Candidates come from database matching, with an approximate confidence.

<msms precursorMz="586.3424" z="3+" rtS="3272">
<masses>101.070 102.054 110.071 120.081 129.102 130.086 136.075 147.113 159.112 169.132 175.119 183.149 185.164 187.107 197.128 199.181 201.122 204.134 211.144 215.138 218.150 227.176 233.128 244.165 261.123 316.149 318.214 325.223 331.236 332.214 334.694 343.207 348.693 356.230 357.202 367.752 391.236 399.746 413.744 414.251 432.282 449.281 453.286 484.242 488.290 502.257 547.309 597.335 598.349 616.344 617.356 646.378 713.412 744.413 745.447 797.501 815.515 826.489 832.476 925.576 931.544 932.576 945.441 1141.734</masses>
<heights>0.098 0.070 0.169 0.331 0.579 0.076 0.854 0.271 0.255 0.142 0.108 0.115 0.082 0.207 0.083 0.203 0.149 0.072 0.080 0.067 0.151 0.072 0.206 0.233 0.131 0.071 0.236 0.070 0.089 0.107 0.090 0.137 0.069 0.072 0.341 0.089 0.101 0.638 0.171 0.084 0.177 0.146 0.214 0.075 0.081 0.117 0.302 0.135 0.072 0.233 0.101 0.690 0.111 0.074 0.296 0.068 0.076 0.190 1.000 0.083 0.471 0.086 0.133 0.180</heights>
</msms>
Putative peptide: YPVKQPLVSVVDTIAK
Est. probability: 99%
Could also be: none in contention
Formula: C82H137N19O23
Bonds covered: 13 of 15
Protein match: V-type proton ATPase subunit C 2 (ATP6V1C2, Q8NEY4)
Order not fixed by the main ion series: Y1-P2, V3-K4
Fragment assignments: y8 = 832.476, imm. Y = 136.075, y6 = 646.378, y1-H2O = 129.102, y9 = 931.544, b6++ = 357.202, y5 = 547.309, y7 = 745.447, y1 = 147.113, VS-CO internal = 159.112, b5 = 616.344, PVKQ internal = 453.286, VS internal = 187.107, a2 = 233.128, b7 = 826.489, y4 = 432.282, b7++ = 413.744, y2 = 218.150, y2-NH3 = 201.122, PV-CO internal = 169.132, b2 = 261.123, PL-CO internal = 183.149, b6 = 713.412, imm. Q = 101.070, y3 = 331.236, PV internal = 197.128, b4 = 488.290, PL internal = 211.144, y1-NH3 = 130.086, VKQ internal = 356.230, VDT internal = 316.149, PVK internal = 325.223, b6-NH3++ = 348.693, TI internal = 215.138

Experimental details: The sample under study is from Homo sapiens. The peptides result from digestion with trypsin. Fragment ions were generated by HCD.